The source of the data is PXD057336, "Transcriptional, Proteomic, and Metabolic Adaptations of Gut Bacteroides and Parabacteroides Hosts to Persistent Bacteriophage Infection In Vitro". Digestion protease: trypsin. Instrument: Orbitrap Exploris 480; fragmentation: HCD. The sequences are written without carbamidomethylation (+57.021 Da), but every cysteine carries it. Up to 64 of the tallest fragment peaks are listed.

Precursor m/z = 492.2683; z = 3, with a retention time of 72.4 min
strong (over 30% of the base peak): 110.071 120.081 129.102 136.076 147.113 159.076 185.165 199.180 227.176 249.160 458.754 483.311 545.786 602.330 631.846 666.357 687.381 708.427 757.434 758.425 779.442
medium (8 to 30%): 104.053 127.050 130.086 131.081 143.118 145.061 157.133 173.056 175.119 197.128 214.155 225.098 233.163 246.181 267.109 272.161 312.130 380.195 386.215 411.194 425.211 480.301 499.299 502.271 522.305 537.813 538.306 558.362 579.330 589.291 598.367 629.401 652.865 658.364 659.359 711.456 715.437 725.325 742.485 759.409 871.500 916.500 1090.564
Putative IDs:
- TGIISSHLGSFLSR - 90%
Chemical formula: C65H107N19O20
Calculated mass: 1473.7940 Da
Precursor mass error: -7.4 ppm
Intensity explained: 38%
Backbone bonds with an ion: 10 of 13
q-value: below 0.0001
Residues the ladder does not order: G9-S10, F11-S13
Explained peaks: 110.07 imm H | 120.08 imm F | 131.08 a2+ | 159.08 b2+ | 175.12 y1+ | 272.16 b3+ | 312.13 internal SSH | 425.21 internal ISSH | 458.75 y8++ | 502.27 y9++ | 522.31 y4+ | 545.79 y10++ | 602.33 y11++ | 666.36 y6+ | 687.38 y13++ | 779.44 y7+ | 916.50 y8+ | 1090.56 y10+
Probably mixed in: VIGIDEHLVIPNR/3 at m/z 492.28, with 386.22 y3+ | 499.30 y4+ | 598.37 y5+ | 711.46 y6+